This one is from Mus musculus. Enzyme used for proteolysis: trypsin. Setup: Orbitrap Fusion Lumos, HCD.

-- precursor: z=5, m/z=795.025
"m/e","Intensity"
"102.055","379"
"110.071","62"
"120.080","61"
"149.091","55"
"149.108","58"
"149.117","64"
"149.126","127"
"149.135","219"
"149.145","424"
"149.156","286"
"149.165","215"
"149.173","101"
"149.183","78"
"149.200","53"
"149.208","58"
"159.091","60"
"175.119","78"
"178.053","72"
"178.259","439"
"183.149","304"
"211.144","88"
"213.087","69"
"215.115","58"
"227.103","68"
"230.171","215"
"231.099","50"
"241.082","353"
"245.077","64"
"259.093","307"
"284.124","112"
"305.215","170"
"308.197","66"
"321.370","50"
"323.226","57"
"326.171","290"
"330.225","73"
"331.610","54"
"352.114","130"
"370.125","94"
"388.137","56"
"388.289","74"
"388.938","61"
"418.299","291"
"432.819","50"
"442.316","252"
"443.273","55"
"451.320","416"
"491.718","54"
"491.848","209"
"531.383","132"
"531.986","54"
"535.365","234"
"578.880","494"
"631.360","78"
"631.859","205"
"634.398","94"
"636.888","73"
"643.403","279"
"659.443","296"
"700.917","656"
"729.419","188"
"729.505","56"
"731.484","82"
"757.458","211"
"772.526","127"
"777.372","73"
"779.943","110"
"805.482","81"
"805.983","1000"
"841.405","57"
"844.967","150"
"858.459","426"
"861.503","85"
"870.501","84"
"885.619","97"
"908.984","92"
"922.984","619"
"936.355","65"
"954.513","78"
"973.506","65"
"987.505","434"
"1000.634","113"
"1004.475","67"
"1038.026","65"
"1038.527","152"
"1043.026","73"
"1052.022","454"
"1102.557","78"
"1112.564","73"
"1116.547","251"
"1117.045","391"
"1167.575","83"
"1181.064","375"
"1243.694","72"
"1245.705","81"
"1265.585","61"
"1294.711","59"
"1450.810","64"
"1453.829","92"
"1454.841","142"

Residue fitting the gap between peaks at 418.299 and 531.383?
A difference of 113.084 is observed; it matches leucine or isoleucine (L/I), residue mass 113.084.

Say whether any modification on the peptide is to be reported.
Yes. Present: a TMTpro tag on the N-terminus, a TMTpro tag on K25 and a TMTpro tag on K26.

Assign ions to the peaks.
y1 at 451.32 | y2²⁺ at 442.32 | y3²⁺ at 491.85 | y4²⁺ at 535.37 | y6²⁺ at 643.40 | y7²⁺ at 700.92 | y8²⁺ at 757.46 | y9²⁺ at 805.98 | y10²⁺ at 870.50 | b1 at 418.30 | b2 at 531.38 | b3 at 659.44 | b4 at 772.53 | b5 at 885.62 | b6 at 1000.63 | b10²⁺ at 729.42 | b12²⁺ at 858.46 | b13²⁺ at 922.98 | b14²⁺ at 987.51 | b15²⁺ at 1052.02 | b16²⁺ at 1116.55 | b17²⁺ at 1181.06 | y6-H2O²⁺ at 634.40 | y10-H2O²⁺ at 861.50 | b15-H2O²⁺ at 1043.03 | int. PL-CO at 183.15 | int. PL at 211.14 | int. EP at 227.10 | int. EE-CO at 231.10 | int. EE-H2O at 241.08 | int. DE at 245.08 | int. EE at 259.09 | int. PLD at 326.17 | int. EEE-H2O at 370.13 | int. EEE at 388.14 | imm(E) at 102.06 | intact tag at 305.22 | b16²⁺ M+1 at 1117.05

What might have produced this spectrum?
(tmtpro)-LLQIIDRDGEEEEEEEEPLDESSVK(tmtpro)K(tmtpro)
Reliability: very high

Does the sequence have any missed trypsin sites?
Missed sites: 2, after R7 and K25.

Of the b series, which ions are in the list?
b1, b2, b3, b4, b5, b6, b10, b12, b13, b14, b15, b16 and b17.